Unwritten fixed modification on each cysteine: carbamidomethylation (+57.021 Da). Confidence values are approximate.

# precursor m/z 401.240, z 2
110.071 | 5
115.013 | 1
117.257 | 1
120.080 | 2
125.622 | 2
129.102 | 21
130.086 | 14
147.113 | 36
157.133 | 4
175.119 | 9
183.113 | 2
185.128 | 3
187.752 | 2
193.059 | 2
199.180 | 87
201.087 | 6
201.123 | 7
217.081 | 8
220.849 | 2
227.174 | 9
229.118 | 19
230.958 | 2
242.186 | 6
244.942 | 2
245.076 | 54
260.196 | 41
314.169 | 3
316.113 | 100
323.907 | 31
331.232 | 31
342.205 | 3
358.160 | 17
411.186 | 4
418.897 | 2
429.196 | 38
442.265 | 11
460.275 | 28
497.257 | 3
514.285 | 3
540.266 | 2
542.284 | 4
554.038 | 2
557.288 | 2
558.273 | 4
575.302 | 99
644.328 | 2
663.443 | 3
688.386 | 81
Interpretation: LLDEALK 80%; or ILDEALK 20%
Mass alone cannot separate the I and L versions.
Measured neutral mass: 800.465 Da
Peaks accounted for for the leading candidate:
110.071 | 5 [unknown]
115.013 | 1 [unknown]
117.257 | 1 [unknown]
120.080 | 2 [unknown]
125.622 | 2 [unknown]
129.102 | 21 [y1-H2O+]
130.086 | 14 [y1-NH3+]
147.113 | 36 [y1+]
157.133 | 4 [internal AL-CO]
175.119 | 9 [unknown]
183.113 | 2 [unknown]
185.128 | 3 [internal AL]
187.752 | 2 [unknown]
193.059 | 2 [unknown]
199.180 | 87 [a2+]
201.087 | 6 [internal EA]
201.123 | 7 [internal LD-CO]
217.081 | 8 [internal DE-CO]
220.849 | 2 [unknown]
227.174 | 9 [b2+]
229.118 | 19 [internal LD]
230.958 | 2 [unknown]
242.186 | 6 [y2-H2O+]
244.942 | 2 [unknown]
245.076 | 54 [internal DE]
260.196 | 41 [y2+]
314.169 | 3 [internal EAL]
316.113 | 100 [internal DEA]
323.907 | 31 [unknown]
331.232 | 31 [y3+]
342.205 | 3 [b3+]
358.160 | 17 [internal LDE]
411.186 | 4 [unknown]
418.897 | 2 [unknown]
429.196 | 38 [internal LDEA]
442.265 | 11 [y4-H2O+]
460.275 | 28 [y4+]
497.257 | 3 [unknown]
514.285 | 3 [a5+]
540.266 | 2 [unknown]
542.284 | 4 [b5+]
554.038 | 2 [unknown]
557.288 | 2 [y5-H2O+]
558.273 | 4 [y5-NH3+]
575.302 | 99 [y5+]
644.328 | 2 [unknown]
663.443 | 3 [unknown]
688.386 | 81 [y6+]

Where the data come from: The digestion used trypsin. The instrument was Orbitrap Fusion Lumos.